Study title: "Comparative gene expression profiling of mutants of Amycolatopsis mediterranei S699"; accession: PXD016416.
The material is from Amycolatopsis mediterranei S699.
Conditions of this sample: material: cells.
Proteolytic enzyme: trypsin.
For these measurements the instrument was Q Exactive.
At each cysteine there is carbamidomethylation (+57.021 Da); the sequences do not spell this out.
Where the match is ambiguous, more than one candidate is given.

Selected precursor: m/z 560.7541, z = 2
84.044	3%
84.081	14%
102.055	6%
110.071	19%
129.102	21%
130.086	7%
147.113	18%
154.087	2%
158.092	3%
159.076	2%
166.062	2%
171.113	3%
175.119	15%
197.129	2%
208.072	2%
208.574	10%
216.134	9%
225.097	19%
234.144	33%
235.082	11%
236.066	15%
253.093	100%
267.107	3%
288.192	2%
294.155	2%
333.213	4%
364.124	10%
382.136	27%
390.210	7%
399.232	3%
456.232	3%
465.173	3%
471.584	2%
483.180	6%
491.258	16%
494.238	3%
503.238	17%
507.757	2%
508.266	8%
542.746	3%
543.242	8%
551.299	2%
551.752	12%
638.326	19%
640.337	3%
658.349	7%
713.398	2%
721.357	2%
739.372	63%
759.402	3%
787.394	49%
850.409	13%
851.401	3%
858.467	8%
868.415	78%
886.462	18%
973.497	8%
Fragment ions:
mz,ion
175.119,y1
390.210,y3
491.258,y4
638.326,y5
739.372,y6
868.415,y7
503.238,y8++
253.093,b2
382.136,b3
483.180,b4
158.092,y1-NH3
721.357,y6-H2O
850.409,y7-H2O
494.238,y8-H2O++
235.082,b2-H2O
364.124,b3-H2O
465.173,b4-H2O
225.097,a2
551.752,precursor-H2O++
267.107,int HE
84.044,immonium E-H2O
102.055,immonium E
110.071,immonium H
Suggested sequence: DHETFTSQR
Reliability: 0.99
Modifications: none
Formula: C46H69N15O18
Error: -0.8 ppm
Protein: Cytochrome P450 (RAM_32000, A0A9R0P212)
Residues: 72-80
Organism: Amycolatopsis mediterranei
Neutral mass: 1119.494 Da
Likely also present: RLEGTTEVSK (2+), giving y1 147.113, y2 234.144, y3 333.213, b3 399.232, b6 658.349, b7 787.394, b8 886.462, b9 973.497